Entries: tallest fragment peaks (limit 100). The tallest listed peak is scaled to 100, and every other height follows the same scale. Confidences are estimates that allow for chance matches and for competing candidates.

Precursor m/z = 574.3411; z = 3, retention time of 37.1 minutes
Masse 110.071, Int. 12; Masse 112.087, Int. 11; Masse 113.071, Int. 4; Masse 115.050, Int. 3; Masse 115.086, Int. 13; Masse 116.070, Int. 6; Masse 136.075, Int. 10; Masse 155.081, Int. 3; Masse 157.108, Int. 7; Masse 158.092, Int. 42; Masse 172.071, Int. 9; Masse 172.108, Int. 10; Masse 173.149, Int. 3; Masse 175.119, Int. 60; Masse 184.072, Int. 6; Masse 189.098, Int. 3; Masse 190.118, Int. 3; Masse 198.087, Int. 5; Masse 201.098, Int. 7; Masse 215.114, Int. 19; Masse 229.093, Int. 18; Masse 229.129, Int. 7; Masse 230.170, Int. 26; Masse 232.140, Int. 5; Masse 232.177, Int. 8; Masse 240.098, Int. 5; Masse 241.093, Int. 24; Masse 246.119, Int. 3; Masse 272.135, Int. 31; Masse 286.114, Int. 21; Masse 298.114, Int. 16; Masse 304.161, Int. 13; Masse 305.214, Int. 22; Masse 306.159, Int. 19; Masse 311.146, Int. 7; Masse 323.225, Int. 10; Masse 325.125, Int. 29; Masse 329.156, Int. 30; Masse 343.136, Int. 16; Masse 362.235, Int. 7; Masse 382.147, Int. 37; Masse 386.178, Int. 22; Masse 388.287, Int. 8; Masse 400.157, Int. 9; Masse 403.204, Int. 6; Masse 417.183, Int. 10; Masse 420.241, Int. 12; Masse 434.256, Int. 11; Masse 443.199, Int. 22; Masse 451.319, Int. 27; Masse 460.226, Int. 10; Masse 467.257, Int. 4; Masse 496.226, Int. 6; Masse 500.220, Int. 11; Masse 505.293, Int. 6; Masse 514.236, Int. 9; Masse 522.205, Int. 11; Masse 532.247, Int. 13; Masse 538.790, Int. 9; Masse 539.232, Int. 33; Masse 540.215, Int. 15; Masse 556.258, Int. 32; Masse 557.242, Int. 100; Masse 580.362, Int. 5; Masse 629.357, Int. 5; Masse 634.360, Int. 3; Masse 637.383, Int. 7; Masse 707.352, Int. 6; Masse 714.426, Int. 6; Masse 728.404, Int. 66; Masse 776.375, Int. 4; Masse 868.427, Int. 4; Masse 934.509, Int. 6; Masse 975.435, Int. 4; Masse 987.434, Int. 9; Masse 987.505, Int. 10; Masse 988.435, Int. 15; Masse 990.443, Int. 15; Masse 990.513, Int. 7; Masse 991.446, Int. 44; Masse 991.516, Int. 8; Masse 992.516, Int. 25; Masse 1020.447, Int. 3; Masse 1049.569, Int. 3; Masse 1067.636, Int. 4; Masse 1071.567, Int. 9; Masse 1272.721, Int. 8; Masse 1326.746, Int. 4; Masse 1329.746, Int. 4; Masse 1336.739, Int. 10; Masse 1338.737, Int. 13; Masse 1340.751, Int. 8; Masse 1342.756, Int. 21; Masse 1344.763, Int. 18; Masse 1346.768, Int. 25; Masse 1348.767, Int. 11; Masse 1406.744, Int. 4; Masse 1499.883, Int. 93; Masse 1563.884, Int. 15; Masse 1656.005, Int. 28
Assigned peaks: y1 +K(tmtpro) = 451.319, y2 +E = 580.362, y3 +G = 637.383, b1 +(tmtpro)-E = 434.256, b2 +A = 505.293, intact tag = 305.214
Likeliest peptide: (tmtpro)-EAM(ox)K(tmtpro)GEK(tmtpro)
Certainty: fairly confident
Formula: C56[13C]21H132N12[15N]6O22S
Intensity explained: 5%
Protein's organism: Mus musculus

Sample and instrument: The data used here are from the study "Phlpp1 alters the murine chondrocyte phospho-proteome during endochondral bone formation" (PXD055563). The sample analysed here came from Mus musculus. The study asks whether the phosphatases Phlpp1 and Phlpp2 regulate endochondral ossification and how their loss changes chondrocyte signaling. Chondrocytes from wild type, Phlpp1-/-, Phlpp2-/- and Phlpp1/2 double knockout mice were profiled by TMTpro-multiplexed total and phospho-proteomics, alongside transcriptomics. Sample details: material: chondrocytes; extract: total protein (unenriched); fraction: 05. The peptides come from proteins digested with trypsin. Mass spectrometer: Orbitrap Fusion Lumos.